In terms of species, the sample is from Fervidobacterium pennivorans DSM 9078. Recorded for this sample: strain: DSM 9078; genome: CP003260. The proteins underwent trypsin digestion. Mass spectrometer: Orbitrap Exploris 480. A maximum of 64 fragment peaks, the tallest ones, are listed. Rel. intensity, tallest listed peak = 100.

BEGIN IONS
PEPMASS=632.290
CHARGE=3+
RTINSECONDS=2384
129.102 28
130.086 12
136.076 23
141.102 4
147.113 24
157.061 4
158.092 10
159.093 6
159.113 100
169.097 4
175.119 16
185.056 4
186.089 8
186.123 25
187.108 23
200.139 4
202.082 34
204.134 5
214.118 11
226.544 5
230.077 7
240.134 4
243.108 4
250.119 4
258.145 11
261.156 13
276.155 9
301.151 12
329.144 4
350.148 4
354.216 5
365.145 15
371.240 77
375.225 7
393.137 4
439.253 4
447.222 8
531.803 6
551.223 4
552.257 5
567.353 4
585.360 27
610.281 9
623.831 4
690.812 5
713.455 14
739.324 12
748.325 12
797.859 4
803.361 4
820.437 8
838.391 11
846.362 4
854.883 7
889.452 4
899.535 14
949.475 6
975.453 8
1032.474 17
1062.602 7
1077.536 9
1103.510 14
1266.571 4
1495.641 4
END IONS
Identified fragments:
129.102: y1-H2O+
130.086: y1-NH3+
136.076: imm Y
147.113: y1+
159.113: a2+
169.097: b2-H2O+
186.123: y2-H2O+
187.108: b2+
202.082: internal DN-CO
204.134: y2+
214.118: internal VN
230.077: internal DN
261.156: y3+
301.151: b3+
329.144: internal NVD
393.137: internal DNY
447.222: y5+
552.257: y11++
610.281: y6+
690.812: y13++
739.324: y7+
748.325: y14++
797.859: y15++
838.391: y8+
846.362: b16++
854.883: y16++
975.453: y9+
1032.474: y10+
1103.510: y11+
1266.571: y12+
1495.641: y14+
Match: SVNVDNYAGHVEYGEGGK
Estimated probability: 0.99
Next best: -
Mods: none; Molecular formula: C81H119N23O30; Monoisotopic mass: 1893.8493 Da; Matched intensity: 59%; Backbone bonds with an ion: 15 of 17; From protein: Dipeptidase, putative (Ferpe_1227, H9UCS2); Location: 64-81; Species: Fervidobacterium pennivorans; Observed mass: 1893.848 Da; Residues whose order the peaks leave open: S1-V2, G14-E15